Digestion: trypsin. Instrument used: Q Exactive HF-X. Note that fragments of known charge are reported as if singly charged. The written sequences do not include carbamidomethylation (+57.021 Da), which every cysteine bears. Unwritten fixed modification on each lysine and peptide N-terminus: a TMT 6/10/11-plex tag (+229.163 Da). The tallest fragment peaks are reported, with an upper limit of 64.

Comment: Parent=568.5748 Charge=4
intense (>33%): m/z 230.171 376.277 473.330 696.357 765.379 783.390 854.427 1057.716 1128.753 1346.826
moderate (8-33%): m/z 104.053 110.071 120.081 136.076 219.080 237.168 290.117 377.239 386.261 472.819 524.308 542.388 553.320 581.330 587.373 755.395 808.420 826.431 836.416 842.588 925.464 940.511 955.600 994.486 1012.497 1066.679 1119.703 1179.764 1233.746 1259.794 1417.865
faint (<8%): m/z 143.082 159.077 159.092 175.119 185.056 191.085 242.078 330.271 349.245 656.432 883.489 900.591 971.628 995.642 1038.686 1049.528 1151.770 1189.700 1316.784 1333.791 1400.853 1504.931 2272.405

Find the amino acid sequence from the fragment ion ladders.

The precursor has m/z 568.5748 and charge 4+, which gives a neutral mass of 2270.270 Da.

Take water plus a proton (19.018) as the start and read the y series from the C-terminus:
y1 376.277: +357.259 = K(+229.16)
y2 473.330: +97.053 = P
y3 587.373: +114.043 = N
y5 1057.716: +470.343 = a gap consistent with K(+229.16) + L/I
y6 1128.753: +71.037 = A
y7 1259.794: +131.041 = M
y8 1346.826: +87.032 = S
y9 1417.865: +71.039 = A
From the final y ion to the whole peptide (MH+): 853.41 = an unresolved gap

Reading from the N-terminal end, the b series starts at a proton (1.007):
b1 377.239: +376.232 = F with the terminal +229.16
b2 524.308: +147.069 = F
b3 581.330: +57.022 = G
b4 696.357: +115.027 = D
b5 783.390: +87.033 = S
b6 854.427: +71.037 = A
b7 925.464: +71.037 = A
b8 1012.497: +87.033 = S

Together the steps give FFGDSAASMA[gap 470.343]NPK, with each open stretch written as its mass.

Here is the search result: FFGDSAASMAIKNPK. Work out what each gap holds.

470.343 = IK(tmt) (calculated 470.342)
Calculated mass 2270.270 Da; observed 2270.270 Da.

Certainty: 99%
Fragment matches:
- 376.277: y1+
- 473.330: y2+
- 237.168: y2++
- 587.373: y3+
- 472.819: y4++
- 1057.716: y5+
- 1128.753: y6+
- 1259.794: y7+
- 1346.826: y8+
- 1417.865: y9+
- 377.239: b1+
- 524.308: b2+
- 581.330: b3+
- 696.357: b4+
- 783.390: b5+
- 854.427: b6+
- 925.464: b7+
- 1012.497: b8+
- 765.379: b5-H2O+
- 836.416: b6-H2O+
- 994.486: b8-H2O+
- 349.245: a1+
- 755.395: a5+
- 826.431: a6+
- 143.082: int(AA)
- 159.077: int(SA)
- 191.085: int(SM-CO)
- 219.080: int(SM)
- 290.117: int(ASM)
- 542.388: int(AIK)
- 656.432: int(AIKN)
- 104.053: imm(M)
- 120.081: imm(F)
- 230.171: cleaved tag